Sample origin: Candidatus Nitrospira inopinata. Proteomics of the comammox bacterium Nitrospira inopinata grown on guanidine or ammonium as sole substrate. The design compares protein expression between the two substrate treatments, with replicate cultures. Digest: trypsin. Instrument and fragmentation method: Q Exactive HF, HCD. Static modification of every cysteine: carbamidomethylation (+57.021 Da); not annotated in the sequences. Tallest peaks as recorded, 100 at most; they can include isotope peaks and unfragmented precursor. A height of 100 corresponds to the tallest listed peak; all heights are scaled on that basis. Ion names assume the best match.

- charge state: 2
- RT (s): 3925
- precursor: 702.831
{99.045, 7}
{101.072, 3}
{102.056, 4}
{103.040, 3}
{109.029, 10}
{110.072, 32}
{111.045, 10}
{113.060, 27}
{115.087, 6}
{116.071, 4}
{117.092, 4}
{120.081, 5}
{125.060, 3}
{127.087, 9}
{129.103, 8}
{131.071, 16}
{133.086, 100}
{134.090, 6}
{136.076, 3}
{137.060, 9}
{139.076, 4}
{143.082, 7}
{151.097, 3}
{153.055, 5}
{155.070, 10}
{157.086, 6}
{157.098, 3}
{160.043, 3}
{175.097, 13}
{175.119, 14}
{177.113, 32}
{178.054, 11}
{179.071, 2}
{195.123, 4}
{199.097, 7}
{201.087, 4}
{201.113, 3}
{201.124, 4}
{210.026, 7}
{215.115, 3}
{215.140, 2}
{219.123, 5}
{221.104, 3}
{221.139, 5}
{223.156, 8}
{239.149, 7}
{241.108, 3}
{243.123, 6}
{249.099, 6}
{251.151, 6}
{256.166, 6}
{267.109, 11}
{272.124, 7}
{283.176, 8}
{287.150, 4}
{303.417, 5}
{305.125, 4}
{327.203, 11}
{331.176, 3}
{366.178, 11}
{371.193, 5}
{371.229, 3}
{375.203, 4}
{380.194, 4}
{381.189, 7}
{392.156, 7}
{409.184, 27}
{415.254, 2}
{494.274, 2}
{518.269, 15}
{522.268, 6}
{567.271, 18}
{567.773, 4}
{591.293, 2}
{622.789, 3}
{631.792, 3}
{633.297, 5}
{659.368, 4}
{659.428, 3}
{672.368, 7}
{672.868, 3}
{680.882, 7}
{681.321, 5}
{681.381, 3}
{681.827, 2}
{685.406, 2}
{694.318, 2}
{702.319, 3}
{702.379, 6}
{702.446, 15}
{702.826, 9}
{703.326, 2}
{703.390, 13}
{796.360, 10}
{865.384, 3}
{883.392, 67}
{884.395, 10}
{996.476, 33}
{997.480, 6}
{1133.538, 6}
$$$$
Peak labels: 175.119 y1 +R, 518.269 y4 +QTN, 633.297 y5 +D, 796.360 y6 +Y, 883.392 y7 +S, 996.476 y8 +I, 1133.538 y9 +H, 567.271 y9 2+, 631.792 y10 2+ +E, 143.082 b1 +[+43.0058]-V, 272.124 b2 +E, 409.184 b3 +H, 522.268 b4 +I, 865.384 y7-H2O, 622.789 y10-H2O 2+, 591.293 b5-H2O, 115.087 a1, 381.189 a3, 494.274 a4, 694.318 prec-NH3 2+, 702.826 prec 2+, 380.194 int(EHI), 101.072 imm(Q), 102.056 imm(E), 110.072 imm(H), 136.076 imm(Y), 567.773 y9 2+ M+1, 703.326 prec 2+ M+1, 884.395 y7 M+1, 997.480 y8 M+1
Ranked matches:
  [+43.0058]-VEHISYDQTNR	0.85
  something unlisted	0.15
Modified residues: carbamylation on the N-terminus
Calculated mass: 1403.6430 Da
Share of listed intensity explained: 37%
Bonds covered: 8 of 10
Protein match: Putative Iron(III) dicitrate transport protein FecA (NITINOP_1884, A0A0S4KUJ1)
Protein positions: 486-496
Observed mass: 1403.647 Da